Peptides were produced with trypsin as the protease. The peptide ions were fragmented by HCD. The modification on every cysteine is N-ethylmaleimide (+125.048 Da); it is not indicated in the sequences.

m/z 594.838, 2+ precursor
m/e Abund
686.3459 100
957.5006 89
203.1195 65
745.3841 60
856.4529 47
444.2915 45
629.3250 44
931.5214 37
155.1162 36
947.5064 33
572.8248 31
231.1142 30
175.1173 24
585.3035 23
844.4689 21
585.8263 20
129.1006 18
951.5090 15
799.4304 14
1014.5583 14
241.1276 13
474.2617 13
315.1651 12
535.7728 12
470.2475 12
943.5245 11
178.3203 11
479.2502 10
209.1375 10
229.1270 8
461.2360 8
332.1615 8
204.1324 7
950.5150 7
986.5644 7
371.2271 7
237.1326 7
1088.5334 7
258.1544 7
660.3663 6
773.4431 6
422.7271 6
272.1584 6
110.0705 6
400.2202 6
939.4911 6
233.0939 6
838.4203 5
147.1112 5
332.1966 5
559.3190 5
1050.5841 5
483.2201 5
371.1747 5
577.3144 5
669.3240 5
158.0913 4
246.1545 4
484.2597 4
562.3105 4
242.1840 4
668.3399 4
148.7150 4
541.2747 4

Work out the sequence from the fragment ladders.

The precursor sits at m/z 594.838 with charge 2+, so the neutral mass is 1187.661 Da.

y series, C-terminal end first, starting from the mass of water plus a proton (19.018):
y1 175.1173: +156.0995 = R
y2 246.1545: +71.0372 = A
y4 444.2915: +198.1370 = a mass that would fit V + V
y5 559.3190: +115.0275 = D
y6 660.3663: +101.0473 = T
y7 773.4431: +113.0768 = L/I
y9 931.5214: +158.0783 = perhaps A + S, or G + T (order unknown)
Intact peptide (MH+) less the final y ion: 257.15 = perhaps E + K, or R + T (order unknown)

b ions read from the N-terminal end; the starting point is a proton (1.007):
b2 258.1544: +257.1471 = perhaps E + K, or R + T (order unknown)
b 745.3841: +487.2297 = a gap, not read here
b 844.4689: +99.0848 = V
b 943.5245: +99.0556 = V
b 1014.5583: +71.0338 = A
Interval from the last b ion to the full peptide (MH+ less H2O): 156.10 = R

These singly charged ions give only part of the sequence: [gap 257.1471][gap 158.0783]LTDVVAR. Read L as L or I.

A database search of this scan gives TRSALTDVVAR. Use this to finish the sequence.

The gap of 257.1471 is TR, calculated 257.149.
The gap of 158.0783 is SA, calculated 158.069.
Peptide mass: 1187.662 Da (calculated).

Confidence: firm, 99%
Labelled peaks:
158.0913: y1-NH3
175.1173: y1
229.1270: y2-NH3
241.1276: b2-NH3
246.1545: y2
258.1544: b2
272.1584: SAL internal
422.7271: b8++
444.2915: y4
559.3190: y5
585.8263: p-H2O++
660.3663: y6
745.3841: b7
773.4431: y7
844.4689: b8
931.5214: y9
943.5245: b9
986.5644: a10
1014.5583: b10
Apparently also in the isolation window: VMTGLGPAEQGK, charge 2, m/z 594.31; its peaks: y1 147.1112, y2 204.1324, b2 231.1142, b3 332.1615, y4 461.2360, y6 629.3250, y7 686.3459, y8 799.4304, y9 856.4529, y10 957.5006, y11 1088.5334